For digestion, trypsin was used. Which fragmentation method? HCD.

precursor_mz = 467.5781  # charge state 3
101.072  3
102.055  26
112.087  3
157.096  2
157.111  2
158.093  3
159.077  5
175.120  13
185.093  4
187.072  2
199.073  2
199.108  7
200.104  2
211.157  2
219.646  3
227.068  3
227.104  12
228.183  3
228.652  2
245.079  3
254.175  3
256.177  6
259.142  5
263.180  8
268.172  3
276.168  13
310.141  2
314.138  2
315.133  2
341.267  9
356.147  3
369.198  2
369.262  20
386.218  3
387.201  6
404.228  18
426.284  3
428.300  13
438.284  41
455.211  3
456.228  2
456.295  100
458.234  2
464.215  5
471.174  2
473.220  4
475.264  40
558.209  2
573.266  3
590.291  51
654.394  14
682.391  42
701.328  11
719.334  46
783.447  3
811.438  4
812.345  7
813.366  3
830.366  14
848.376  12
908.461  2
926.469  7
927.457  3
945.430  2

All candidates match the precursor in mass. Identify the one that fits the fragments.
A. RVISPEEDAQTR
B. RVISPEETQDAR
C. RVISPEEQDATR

A

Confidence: confident, 99%
Peak assignments: 175.120 [y1], 276.168 [y2], 404.228 [y3], 475.264 [y4], 590.291 [y5], 719.334 [y6], 848.376 [y7], 945.430 [y8], 473.220 [y8²⁺], 256.177 [b2], 369.262 [b3], 456.295 [b4], 228.652 [b4²⁺], 682.391 [b6], 811.438 [b7], 926.469 [b8], 157.111 [y1-H2O], 158.093 [y1-NH3], 259.142 [y2-NH3], 386.218 [y3-H2O], 387.201 [y3-NH3], 458.234 [y4-NH3], 701.328 [y6-H2O], 830.366 [y7-H2O], 464.215 [y8-H2O²⁺], 438.284 [b4-H2O], 219.646 [b4-H2O²⁺], 268.172 [b5-H2O²⁺], 228.183 [a2], 341.267 [a3], 428.300 [a4], 654.394 [a6], 157.096 [SP-CO internal], 159.077 [DA-CO internal], 185.093 [SP internal], 187.072 [DA internal], 199.108 [PE-CO internal], 200.104 [AQ internal], 227.068 [ED-H2O internal], 227.104 [PE internal], 245.079 [ED internal], 314.138 [SPE internal], 315.133 [DAQ internal], 356.147 [PEE internal], 471.174 [PEED internal], 101.072 [imm(Q)], 102.055 [imm(E)], 112.087 [imm(R-NH3)]